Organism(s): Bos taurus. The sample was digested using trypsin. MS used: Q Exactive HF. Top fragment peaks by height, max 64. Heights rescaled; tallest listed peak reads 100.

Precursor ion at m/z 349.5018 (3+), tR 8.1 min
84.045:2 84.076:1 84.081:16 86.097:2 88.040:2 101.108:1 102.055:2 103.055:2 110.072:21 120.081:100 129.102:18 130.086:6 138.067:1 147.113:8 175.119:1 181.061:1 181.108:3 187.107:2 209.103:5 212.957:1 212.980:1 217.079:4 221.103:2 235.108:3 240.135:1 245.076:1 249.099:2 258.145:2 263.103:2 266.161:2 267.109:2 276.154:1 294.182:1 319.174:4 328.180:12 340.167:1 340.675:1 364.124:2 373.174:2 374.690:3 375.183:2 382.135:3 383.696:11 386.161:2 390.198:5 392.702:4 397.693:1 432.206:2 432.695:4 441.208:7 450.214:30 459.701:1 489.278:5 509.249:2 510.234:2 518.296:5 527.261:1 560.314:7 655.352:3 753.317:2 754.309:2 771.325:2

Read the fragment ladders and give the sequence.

The precursor appears at m/z 349.5018 with charge 3+; its neutral mass is 1045.484 Da.

Starting from water plus a proton (19.018), the y series reads from the C-terminus:
y1 147.113: +128.095 = K
y2 276.154: +129.041 = E
y3 390.198: +114.044 = N
y4 518.296: +128.098 = K
y5 655.352: +137.056 = H
MH+ exceeds the last y ion by 391.14, corresponding to a stretch of undetermined residues

Together the steps give <391.14>HKNEK, with each open stretch written as its mass.

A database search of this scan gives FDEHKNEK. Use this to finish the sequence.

Gap 391.14 -> FDE (391.138)
Whole peptide: calculated 1045.483 Da, measured 1045.484.

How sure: 99%
Explained peaks:
120.081 → immonium F
450.214 → y7^2
110.072 → immonium H
129.102 → y1-H2O
84.081 → immonium K-NH3
328.180 → y5^2
383.696 → y6-H2O^2
147.113 → y1
441.208 → y7-H2O^2
130.086 → y1-NH3
390.198 → y3
518.296 → y4
319.174 → y5-H2O^2
392.702 → y6^2
382.135 → internal-DEH
655.352 → y5
235.108 → a2
249.099 → internal-EH-H2O
84.045 → immonium E-H2O
510.234 → internal-DEHK
263.103 → b2
364.124 → internal-DEH-H2O
258.145 → y2-H2O
266.161 → internal-HK
102.055 → immonium E
267.109 → internal-EH
754.309 → b6-NH3
373.174 → y3-NH3
88.040 → immonium D
509.249 → internal-EHKN
245.076 → internal-DE
101.108 → immonium K
276.154 → y2